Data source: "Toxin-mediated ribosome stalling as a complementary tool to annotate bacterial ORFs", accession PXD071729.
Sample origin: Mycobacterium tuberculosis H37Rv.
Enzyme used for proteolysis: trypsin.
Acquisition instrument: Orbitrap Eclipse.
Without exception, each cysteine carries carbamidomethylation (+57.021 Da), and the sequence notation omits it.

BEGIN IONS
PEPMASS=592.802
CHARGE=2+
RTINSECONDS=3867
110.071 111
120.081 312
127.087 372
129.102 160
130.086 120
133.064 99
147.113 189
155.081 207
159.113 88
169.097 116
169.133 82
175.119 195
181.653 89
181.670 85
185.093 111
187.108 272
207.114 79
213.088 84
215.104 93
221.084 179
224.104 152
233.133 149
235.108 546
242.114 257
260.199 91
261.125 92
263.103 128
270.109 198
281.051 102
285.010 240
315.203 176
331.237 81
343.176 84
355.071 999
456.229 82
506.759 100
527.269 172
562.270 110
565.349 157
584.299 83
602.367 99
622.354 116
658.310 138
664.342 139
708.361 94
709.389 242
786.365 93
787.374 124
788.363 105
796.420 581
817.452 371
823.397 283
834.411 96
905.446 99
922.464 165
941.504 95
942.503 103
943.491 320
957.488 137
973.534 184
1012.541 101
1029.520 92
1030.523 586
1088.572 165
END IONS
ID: GPSFSSYQALK
Est. probability: 99%
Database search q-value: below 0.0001
Protein's organism: Mycobacterium tuberculosis
Observed mass: 1183.589 Da
Residues whose order the peaks leave open: G1-P2, Y7-Q8
Assigned peaks: imm(F) = 120.081; a2 = 127.087; y1-H2O = 129.102; y1-NH3 = 130.086; y1 = 147.113; b2 = 155.081; b3-H2O = 224.104; b3 = 242.114; y2 = 260.199; y3 = 331.237; y9-H2O 2+ = 506.759; y5 = 622.354; y6 = 709.389; y7 = 796.420; y8 = 943.491; y9 = 1030.523
Likely interfering peptide: M(+15.99)LEVEQAGIQMAGHSR/3 at m/z 591.62, with y1 = 175.119; b2 = 261.125; y4 = 456.229; y5 = 527.269; y6 = 658.310; y7 = 786.365